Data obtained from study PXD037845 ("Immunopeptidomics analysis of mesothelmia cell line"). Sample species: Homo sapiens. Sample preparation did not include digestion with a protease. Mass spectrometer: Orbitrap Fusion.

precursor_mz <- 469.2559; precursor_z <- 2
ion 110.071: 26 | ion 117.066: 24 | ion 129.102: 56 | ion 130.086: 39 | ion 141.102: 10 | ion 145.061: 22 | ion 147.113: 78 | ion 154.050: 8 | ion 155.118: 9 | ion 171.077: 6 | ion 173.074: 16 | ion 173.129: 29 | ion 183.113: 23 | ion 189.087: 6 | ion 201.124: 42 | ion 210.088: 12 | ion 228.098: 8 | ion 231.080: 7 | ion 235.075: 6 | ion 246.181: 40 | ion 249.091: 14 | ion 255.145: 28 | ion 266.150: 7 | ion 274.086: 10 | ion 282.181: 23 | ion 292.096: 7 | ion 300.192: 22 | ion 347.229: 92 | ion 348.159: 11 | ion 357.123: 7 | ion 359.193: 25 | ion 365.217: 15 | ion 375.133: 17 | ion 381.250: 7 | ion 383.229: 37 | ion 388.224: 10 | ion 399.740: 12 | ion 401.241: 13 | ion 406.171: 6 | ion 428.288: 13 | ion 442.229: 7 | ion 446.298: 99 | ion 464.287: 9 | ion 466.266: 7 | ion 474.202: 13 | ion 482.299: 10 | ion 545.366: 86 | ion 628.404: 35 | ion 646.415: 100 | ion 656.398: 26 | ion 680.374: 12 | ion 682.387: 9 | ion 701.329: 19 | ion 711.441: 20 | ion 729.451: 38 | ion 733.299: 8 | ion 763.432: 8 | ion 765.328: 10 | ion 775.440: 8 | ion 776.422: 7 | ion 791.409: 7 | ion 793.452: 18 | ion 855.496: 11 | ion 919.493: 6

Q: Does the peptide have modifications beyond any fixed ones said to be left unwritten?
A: Yes; oxidation on M3.

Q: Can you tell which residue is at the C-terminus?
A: The residue is lysine (K).

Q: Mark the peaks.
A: 147.113 [y1 +K], 246.181 [y2 +V], 347.229 [y3 +T], 446.298 [y4 +V], 545.366 [y5 +V], 646.415 [y6 +T], 793.452 [y7 +M(+15.99)], 145.061 [b2 +GS], 292.096 [b3 +M(+15.99)], 129.102 [y1-H2O], 130.086 [y1-NH3], 428.288 [y4-H2O], 628.404 [y6-H2O], 729.451 [y7-CH4SO], 775.440 [y7-H2O], 776.422 [y7-NH3], 388.224 [y7-H2O++], 228.098 [b3-CH4SO], 274.086 [b3-H2O], 375.133 [b4-H2O], 474.202 [b5-H2O], 117.066 [a2], 173.129 [internal TV-CO], 183.113 [internal TV-H2O], 201.124 [internal TV], 231.080 [internal M(+15.99)T-H2O], 235.075 [internal SM(+15.99)], 249.091 [internal M(+15.99)T], 282.181 [internal TVV-H2O], 300.192 [internal TVV], 348.159 [internal M(+15.99)TV], 401.241 [internal TVVT]

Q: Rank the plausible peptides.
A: GSM(+15.99)TVVTVK
Assignment confidence: confident, 99%
Next best: none found

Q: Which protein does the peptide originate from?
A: NIPA-like protein 3 (NIPAL3, Q6P499), residues 213 to 221.

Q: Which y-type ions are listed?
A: y1, y2, y3, y4, y5, y6 and y7.

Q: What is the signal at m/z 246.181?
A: The ion y2 accounts for m/z 246.181: the last 2 residues (VK), charge 1+.

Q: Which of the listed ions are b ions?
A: b2 and b3.